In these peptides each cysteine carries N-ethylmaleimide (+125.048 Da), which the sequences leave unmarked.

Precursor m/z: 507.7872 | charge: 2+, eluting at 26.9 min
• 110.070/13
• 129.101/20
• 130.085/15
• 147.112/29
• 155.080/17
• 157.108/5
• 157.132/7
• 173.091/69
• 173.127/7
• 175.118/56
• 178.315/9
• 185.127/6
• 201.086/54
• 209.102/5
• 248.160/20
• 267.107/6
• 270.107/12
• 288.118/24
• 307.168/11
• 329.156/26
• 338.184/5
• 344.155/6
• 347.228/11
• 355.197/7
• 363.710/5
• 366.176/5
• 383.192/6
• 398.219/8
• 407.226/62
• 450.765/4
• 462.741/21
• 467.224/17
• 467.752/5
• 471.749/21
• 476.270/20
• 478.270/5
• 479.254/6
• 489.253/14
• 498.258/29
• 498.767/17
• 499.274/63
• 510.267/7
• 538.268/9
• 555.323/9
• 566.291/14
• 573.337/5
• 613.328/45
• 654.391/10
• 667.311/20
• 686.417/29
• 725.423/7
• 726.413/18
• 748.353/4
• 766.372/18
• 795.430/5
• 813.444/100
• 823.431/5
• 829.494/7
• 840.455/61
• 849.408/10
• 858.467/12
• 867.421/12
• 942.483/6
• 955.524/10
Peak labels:
- y1, 175.12
- y5, 573.34
- y6, 686.42
- y8, 858.47
- b3, 329.16
- b5, 555.32
- b6, 654.39
- b7, 725.42
- b8, 840.46
- y1-H2O, 157.11
- y3-NH3, 344.16
- b8-NH3, 823.43
- precursor-NH3++, 499.27
Candidate: RGDIIVADR - 99%
Modifications: none; Chemical formula: C42H75N15O14; Bonds covered: 7 of 8; Precursor neutral mass: 1013.560 Da; Order taken from the database: G2-D3

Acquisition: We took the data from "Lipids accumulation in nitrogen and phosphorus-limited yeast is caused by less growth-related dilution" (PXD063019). Species listed for the study: Yarrowia lipolytica and Rhodotorula toruloides. Sample details: strain: IFO0880; material: cells; method: label-free data-dependent acquisition, Orbitrap Fusion Lumos. Peptides were generated by digestion with trypsin. Fragmentation technique: HCD.